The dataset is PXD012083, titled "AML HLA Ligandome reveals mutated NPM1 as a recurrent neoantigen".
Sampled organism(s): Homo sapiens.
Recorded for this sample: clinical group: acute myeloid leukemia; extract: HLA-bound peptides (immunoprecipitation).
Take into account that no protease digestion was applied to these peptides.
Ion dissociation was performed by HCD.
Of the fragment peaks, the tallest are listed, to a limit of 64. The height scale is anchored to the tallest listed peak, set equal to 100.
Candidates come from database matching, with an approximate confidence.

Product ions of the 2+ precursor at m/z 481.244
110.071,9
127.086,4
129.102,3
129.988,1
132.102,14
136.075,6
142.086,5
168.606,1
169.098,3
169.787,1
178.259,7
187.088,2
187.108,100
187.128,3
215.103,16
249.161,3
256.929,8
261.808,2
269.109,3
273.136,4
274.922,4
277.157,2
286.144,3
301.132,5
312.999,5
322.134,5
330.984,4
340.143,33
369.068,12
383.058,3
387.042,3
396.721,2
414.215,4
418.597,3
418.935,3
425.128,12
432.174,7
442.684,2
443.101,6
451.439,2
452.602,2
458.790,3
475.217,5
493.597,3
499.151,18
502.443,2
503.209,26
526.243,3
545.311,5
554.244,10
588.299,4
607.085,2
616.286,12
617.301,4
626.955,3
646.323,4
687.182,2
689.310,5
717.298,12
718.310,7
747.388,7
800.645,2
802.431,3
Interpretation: DVAMHYIL, firm
Modified residues: none | Elemental formula: C44H68N10O12S | Explained intensity: 57% | Bond coverage: 6 of 7 | From protein: Exportin-5 (XPO5, Q9HAV4) | Location: 293-300 | Neutral mass: 960.473 Da
Matched peaks: y1 = 132.102, y4 = 545.311, y6 = 747.388, b2 = 215.103, b3 = 286.144, b5 = 554.244, b6 = 717.298, a2 = 187.108, a5 = 526.243, a6 = 689.310, int. AMH = 340.143, int. HYI = 414.215, int. MHY = 432.174, int. AMHY = 503.209, imm H = 110.071, imm Y = 136.075